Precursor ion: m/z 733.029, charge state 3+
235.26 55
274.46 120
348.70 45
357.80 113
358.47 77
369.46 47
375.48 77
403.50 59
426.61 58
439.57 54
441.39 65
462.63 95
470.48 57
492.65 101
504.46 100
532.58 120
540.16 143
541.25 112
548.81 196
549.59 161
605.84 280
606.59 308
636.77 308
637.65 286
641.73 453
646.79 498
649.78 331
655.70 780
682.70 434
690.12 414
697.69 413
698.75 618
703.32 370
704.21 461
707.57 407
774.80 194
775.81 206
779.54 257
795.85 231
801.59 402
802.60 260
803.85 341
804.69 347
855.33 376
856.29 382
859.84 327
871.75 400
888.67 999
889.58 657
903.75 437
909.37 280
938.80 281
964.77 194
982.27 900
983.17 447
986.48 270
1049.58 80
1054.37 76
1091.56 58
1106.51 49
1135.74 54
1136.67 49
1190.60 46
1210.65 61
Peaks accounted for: 504.46 is y4, 357.80 is y6(2+) +PL, 801.59 is y7 +S, 888.67 is y8 +S, 636.77 is y11(2+) +REV, 795.85 is y14(2+) +TTD, 859.84 is y15(2+) +Q, 938.80 is y17(2+) +AS, 982.27 is y18(2+) +S, 704.21 is y19(3+) +F, 235.26 is b2 +SF, 1210.65 is b11, 605.84 is b11(2+), 655.70 is b12(2+) +V, 698.75 is b13(2+) +S, 802.60 is y7 iso1, 889.58 is y8 iso1
Best hit: SFSASQTTDREVSSPLTEVR [99%]
Bond coverage: 11 of 19
Protein's organism: Gallus gallus
Observed mass: 2196.065 Da
Stretches of unproven order: A4-S5, T7-D9, R10-E11, P15-L16, T17-R20

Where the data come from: The sample material stems from Gallus gallus. The study uses SILAC-based quantitative proteomics to characterise the protein composition of the mitotic chromosome scaffold in chicken cells. Heavy-labelled (Arg10/Lys8) and light samples are mixed and measured together, so each run holds several conditions. The peptides result from digestion with trypsin. Instrument | LTQ Orbitrap Velos. The fragment scans are low resolution (about ±0.5 m/z).